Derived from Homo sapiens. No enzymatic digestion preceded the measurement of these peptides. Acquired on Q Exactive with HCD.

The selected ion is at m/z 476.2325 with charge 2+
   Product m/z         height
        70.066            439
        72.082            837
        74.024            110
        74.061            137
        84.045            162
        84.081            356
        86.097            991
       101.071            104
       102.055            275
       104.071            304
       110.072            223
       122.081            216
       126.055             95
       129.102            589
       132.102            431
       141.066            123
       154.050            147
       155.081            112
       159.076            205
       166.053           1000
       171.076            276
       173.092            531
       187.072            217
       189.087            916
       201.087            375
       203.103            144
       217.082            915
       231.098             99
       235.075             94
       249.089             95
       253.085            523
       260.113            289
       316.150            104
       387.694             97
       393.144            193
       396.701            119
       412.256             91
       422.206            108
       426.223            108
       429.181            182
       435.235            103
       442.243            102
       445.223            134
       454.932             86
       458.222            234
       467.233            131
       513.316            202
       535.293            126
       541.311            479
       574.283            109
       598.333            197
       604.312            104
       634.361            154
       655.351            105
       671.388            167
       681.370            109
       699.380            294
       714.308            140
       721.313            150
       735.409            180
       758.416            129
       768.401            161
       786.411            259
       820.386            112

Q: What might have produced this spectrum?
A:
#1 RDLGVGTSM[Oxidation] (prob. 99%)

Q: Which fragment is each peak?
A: 166.053 = y1, 86.097 = imm L/I, 189.087 = y2-CH4SO, 72.082 = imm V, 253.085 = y2, 541.311 = b5, 699.380 = b7, 102.055 = y1-CH4SO, 786.411 = b8, 513.316 = a5, 598.333 = b6, 393.144 = y4-H2O, 671.388 = a7, 768.401 = b8-H2O, 74.061 = imm T, 758.416 = a8, 681.370 = b7-H2O, 442.243 = b4, 235.075 = y2-H2O

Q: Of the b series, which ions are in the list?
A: b4, b5, b6, b7 and b8.

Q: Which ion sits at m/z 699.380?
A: The peak at m/z 699.380 belongs to b7, i.e. the first 7 residues (RDLGVGT), charge 1+.

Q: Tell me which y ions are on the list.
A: y1 and y2.